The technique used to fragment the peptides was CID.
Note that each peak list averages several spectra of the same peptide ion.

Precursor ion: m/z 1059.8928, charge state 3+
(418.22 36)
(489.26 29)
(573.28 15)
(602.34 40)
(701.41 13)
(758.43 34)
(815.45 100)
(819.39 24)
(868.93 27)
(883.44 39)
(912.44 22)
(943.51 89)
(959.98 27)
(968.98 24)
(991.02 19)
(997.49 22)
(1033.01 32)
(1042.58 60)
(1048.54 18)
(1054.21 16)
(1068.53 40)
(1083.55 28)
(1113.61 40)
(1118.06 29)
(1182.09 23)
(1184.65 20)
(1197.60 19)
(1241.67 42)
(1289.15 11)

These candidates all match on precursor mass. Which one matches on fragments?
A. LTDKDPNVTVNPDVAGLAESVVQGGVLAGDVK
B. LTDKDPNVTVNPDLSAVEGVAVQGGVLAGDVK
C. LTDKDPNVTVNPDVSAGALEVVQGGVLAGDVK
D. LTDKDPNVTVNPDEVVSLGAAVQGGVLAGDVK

D
b and y ions matched: 16 for A, 18 for B, 16 for C and 25 for D.

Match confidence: 99%
Matched peaks:
418.22 → y4+
489.26 → y5+
573.28 → b5+
602.34 → y6+
701.41 → y7+
758.43 → y8+
815.45 → y9+
819.39 → b15++
868.93 → b16++
883.44 → b8+
912.44 → b17++
943.51 → y10+
959.98 → b18-H2O++
968.98 → b18++
991.02 → y21++
997.49 → b19++
1033.01 → b20++
1042.58 → y11+
1054.21 → parent-NH3+++
1068.53 → b21++
1083.55 → b10+
1113.61 → y12+
1118.06 → b22++
1182.09 → b23++
1184.65 → y13+
1197.60 → b11+
1241.67 → y14+